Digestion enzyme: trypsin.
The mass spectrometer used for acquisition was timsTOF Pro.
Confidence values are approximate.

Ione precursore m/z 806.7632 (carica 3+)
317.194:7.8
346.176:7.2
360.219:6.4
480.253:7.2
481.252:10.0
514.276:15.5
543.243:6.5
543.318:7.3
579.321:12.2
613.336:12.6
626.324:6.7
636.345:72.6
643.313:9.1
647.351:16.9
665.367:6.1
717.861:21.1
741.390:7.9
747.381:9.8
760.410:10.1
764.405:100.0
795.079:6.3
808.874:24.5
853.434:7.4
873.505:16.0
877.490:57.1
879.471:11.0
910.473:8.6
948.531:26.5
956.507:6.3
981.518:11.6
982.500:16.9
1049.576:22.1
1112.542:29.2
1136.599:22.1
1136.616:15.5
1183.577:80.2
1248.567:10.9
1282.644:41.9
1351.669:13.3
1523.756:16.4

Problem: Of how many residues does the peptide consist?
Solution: It has 24 residues.

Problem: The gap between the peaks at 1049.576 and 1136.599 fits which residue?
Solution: The separation is 87.023, consistent with serine (S) at residue mass 87.032.

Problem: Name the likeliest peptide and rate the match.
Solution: ALELTHSTGAMAVSTAIQGVYAAR
Chance of being right: 90%

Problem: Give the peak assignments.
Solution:
mz,ion
317.194,y3
480.253,y4
579.321,y5
636.345,y6
647.351,b6-H2O
665.367,b6
747.381,y7-NH3
764.405,y7
853.434,b8
877.490,y8
910.473,b9
948.531,y9
981.518,b10
1049.576,y10
1112.542,b11
1136.599,y11
1183.577,b12
1282.644,b13
1351.669,b14-H2O
1523.756,b16-H2O

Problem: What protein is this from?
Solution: DNA polymerase III subunit epsilon (dnaQ, A0A0H3C3K6), residues 174 to 197.

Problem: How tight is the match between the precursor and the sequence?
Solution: The deviation from the calculated m/z of 806.7530 is +12.6 ppm.

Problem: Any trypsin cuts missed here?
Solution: The peptide contains none.

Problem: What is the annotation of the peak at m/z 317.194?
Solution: It is y3 at m/z 317.194: the last 3 residues (AAR), charge 1+.